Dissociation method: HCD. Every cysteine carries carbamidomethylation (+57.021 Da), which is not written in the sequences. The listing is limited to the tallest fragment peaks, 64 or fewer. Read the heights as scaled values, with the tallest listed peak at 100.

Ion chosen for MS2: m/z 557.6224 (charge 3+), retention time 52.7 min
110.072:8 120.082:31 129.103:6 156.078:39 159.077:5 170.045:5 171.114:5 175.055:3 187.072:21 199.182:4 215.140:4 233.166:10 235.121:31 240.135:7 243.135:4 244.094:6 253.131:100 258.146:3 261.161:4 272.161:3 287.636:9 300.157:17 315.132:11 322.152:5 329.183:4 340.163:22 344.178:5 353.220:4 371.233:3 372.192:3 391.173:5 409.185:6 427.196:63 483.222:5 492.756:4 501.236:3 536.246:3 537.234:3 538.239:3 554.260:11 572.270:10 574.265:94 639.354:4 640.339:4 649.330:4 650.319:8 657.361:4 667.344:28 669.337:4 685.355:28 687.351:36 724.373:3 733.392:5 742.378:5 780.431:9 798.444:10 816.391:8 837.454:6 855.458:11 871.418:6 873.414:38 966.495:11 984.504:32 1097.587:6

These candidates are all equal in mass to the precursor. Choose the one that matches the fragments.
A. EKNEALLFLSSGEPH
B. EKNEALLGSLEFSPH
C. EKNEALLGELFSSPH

C, sequence EKNEALLGELFSSPH. Matched b and y ions by option: 9 for A, 12 for B and 20 for C.

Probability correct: 99%
Peak identities:
  110.072 immonium H
  120.082 immonium F
  156.078 y1
  159.077 GE-CO internal
  171.114 LG internal
  187.072 GE internal
  215.140 EL-CO internal
  233.166 LF-CO internal
  235.121 y2-H2O
  240.135 b2-H2O
  243.135 EL internal
  244.094 NE internal
  253.131 y2
  258.146 b2
  261.161 LF internal
  287.636 y5++
  300.157 LGE internal
  315.132 NEA internal
  322.152 y3-H2O
  340.163 y3
  344.178 y6++
  372.192 b3
  409.185 y4-H2O
  427.196 y4
  483.222 b4-H2O
  492.756 b9++
  501.236 b4
  554.260 b5-H2O
  572.270 b5
  574.265 y5
  657.361 a6
  667.344 b6-H2O
  669.337 y6-H2O
  685.355 b6
  687.351 y6
  780.431 b7-H2O
  798.444 b7
  816.391 y7
  837.454 b8-H2O
  855.458 b8
  873.414 y8
  966.495 b9-H2O
  984.504 b9
  1097.587 b10